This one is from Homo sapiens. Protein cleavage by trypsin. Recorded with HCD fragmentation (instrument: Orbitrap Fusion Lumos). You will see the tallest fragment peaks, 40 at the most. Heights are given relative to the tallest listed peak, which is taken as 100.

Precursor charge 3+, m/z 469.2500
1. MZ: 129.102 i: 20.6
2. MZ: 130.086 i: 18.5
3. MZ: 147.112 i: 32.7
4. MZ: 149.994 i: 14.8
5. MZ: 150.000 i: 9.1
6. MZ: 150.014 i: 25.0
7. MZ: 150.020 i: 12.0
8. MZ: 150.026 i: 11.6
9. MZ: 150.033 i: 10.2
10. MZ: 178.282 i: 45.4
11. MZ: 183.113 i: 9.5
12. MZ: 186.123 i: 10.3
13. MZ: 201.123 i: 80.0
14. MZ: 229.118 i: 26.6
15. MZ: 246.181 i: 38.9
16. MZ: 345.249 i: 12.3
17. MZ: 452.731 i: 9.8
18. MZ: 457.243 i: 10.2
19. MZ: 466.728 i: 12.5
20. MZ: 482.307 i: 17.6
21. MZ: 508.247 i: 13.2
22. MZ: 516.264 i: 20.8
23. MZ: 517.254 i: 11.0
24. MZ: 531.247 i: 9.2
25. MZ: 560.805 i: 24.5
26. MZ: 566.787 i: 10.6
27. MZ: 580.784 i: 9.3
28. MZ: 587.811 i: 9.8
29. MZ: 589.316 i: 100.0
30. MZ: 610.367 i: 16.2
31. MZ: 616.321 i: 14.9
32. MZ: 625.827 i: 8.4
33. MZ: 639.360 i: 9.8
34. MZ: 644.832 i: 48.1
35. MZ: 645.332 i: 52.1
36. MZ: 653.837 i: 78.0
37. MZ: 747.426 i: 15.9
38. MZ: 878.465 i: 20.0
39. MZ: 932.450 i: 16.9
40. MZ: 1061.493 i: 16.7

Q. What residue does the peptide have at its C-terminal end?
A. Lysine, K.

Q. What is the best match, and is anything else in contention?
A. VEGK[GG]MHQHVVK (99%)

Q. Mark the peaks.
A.
147.11 y(1)+
246.18 y(2)+
345.25 y(3)+
482.31 y(4)+
610.37 y(5)+
747.43 y(6)+
878.47 y(7)+
560.81 y(8)++
589.32 y(9)++
653.84 y(10)++
229.12 b(2)+
1061.49 b(8)+
531.25 b(8)++
580.78 b(9)++
129.10 y(1)-H2O+
130.09 y(1)-NH3+
644.83 y(10)-H2O++
201.12 a(2)+
645.33 y(10)-H2O++ iso1

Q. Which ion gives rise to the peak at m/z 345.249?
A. m/z 345.249 corresponds to y(3)+, i.e. the last 3 residues (VVK), charge 1+.

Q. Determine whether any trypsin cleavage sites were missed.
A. The peptide contains none.